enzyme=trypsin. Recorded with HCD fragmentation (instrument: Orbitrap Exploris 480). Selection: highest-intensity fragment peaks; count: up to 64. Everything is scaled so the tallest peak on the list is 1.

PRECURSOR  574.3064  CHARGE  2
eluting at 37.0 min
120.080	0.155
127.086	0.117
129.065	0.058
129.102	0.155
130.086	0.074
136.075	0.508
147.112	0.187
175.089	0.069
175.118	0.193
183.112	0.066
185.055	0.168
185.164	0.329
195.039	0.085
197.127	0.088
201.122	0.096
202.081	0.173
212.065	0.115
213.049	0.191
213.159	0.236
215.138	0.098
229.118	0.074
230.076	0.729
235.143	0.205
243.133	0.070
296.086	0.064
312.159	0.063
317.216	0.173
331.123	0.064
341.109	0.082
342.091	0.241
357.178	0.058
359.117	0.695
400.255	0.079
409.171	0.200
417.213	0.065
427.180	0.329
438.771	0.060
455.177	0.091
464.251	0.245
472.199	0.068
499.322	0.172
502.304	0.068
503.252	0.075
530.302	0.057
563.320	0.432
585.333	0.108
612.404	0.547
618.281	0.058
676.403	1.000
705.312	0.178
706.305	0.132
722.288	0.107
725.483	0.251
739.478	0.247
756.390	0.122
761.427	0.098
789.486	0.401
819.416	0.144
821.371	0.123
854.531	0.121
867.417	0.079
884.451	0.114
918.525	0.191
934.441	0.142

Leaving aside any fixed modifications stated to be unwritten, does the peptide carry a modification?
Yes, as follows: oxidation on M7.

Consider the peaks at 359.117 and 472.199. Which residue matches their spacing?
They sit 113.082 apart, and that matches leucine or isoleucine (L/I) (residue mass 113.084).

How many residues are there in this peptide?
The peptide has 10 residues.

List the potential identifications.
DNEIIVM(+15.99)GLK
Est. probability: 0.99
Lower-ranked matches: none in contention

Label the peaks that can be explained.
129.102 is y1-H2O, 130.086 is y1-NH3, 147.112 is y1, 185.164 is internal IV-CO, 202.081 is a2, 212.065 is b2-H2O, 213.049 is b2-NH3, 213.159 is internal IV, 215.138 is internal EI-CO, 230.076 is b2, 243.133 is internal EI, 317.216 is y3, 331.123 is a3, 341.109 is b3-H2O, 342.091 is b3-NH3, 359.117 is b3, 400.255 is y4-CH4SO, 417.213 is internal IVM(+15.99)G, 455.177 is b4-NH3, 464.251 is y4, 472.199 is b4, 499.322 is y5-CH4SO, 563.320 is y5, 612.404 is y6-CH4SO, 676.403 is y6, 725.483 is y7-CH4SO, 789.486 is y7, 854.531 is y8-CH4SO, 918.525 is y8

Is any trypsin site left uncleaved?
Missed sites: 0.

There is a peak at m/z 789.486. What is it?
The peak at m/z 789.486 is assigned to y7, which represents the last 7 residues (IIVMGLK), charge 1+.